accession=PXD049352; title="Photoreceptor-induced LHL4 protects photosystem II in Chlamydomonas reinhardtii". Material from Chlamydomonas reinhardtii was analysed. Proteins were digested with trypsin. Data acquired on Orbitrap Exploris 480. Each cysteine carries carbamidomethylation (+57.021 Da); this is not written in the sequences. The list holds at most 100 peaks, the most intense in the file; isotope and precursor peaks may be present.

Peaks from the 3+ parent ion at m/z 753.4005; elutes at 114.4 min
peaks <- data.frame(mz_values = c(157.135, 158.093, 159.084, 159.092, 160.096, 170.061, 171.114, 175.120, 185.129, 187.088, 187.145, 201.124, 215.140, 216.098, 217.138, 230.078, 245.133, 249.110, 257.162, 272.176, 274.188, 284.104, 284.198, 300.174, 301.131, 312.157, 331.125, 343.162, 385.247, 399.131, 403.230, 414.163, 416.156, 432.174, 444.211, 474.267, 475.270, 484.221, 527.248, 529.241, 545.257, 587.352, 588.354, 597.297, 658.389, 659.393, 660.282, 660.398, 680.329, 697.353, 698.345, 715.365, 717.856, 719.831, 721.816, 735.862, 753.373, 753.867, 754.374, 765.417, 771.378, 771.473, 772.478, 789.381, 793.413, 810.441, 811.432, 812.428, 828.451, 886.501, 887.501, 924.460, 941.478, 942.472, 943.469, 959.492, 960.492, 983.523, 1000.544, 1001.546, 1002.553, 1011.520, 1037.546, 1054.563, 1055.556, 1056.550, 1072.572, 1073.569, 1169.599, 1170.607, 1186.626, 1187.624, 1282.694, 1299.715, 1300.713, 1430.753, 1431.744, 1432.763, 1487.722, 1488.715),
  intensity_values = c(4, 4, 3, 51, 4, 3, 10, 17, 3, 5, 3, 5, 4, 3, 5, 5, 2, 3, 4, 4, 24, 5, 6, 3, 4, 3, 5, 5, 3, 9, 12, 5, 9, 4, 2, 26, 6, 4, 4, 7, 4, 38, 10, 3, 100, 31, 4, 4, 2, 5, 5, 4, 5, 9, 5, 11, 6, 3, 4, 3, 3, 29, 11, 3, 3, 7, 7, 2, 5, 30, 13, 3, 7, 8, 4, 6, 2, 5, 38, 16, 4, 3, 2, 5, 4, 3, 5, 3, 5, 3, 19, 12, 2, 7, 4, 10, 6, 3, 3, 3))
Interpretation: GLLTDNTIMLWNDIALAEVR
Assignment confidence: high
PTMs: none; Formula: C100H164N26O31S; Calculated mass: 2257.1777 Da; Precursor mass error: +0.9 ppm; Matched intensity: 85%; Cleavages seen: 16 of 19; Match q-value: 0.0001; Source protein: Uncharacterized protein (CHLRE_03g183100v5, A8JH77)
Ion assignments:
175.120	y1
274.188	y2
403.230	y3
474.267	y4
587.352	y5
658.389	y6
771.473	y7
886.501	y8
1000.544	y9
1186.626	y10
1299.715	y11
1430.753	y12
171.114	b2
284.198	b3
385.247	b4
715.365	b7
828.451	b8
959.492	b9
1072.572	b10
1487.722	b13
158.093	y1-17
257.162	y2-17
983.523	y9-17
1169.599	y10-17
1282.694	y11-17
697.353	b7-18
698.345	b7-17
810.441	b8-18
811.432	b8-17
941.478	b9-18
942.472	b9-17
1054.563	b10-18
157.135	int. IA-28
185.129	int. IA
187.145	int. LT-28
215.140	int. LT
216.098	int. NT
217.138	int. IM-28
230.078	int. DN
245.133	int. IM
272.176	int. LW-28
300.174	int. LW
301.131	int. WN
331.125	int. TDN
343.162	int. NDI
416.156	int. WND
432.174	int. TDNT
444.211	int. LTDN
529.241	int. LWND
545.257	int. MLWN
159.092	imm. W
160.096	imm. W 13C
475.270	y4 13C
588.354	y5 13C
659.393	y6 13C
660.398	y6 13C2
772.478	y7 13C
812.428	b8-17 13C
887.501	y8 13C
943.469	b9-17 13C
960.492	b9 13C
1001.546	y9 13C
1002.553	y9 13C2
1073.569	b10 13C
1170.607	y10-17 13C
1187.624	y10 13C
1300.713	y11 13C
1431.744	y12 13C
1488.715	b13 13C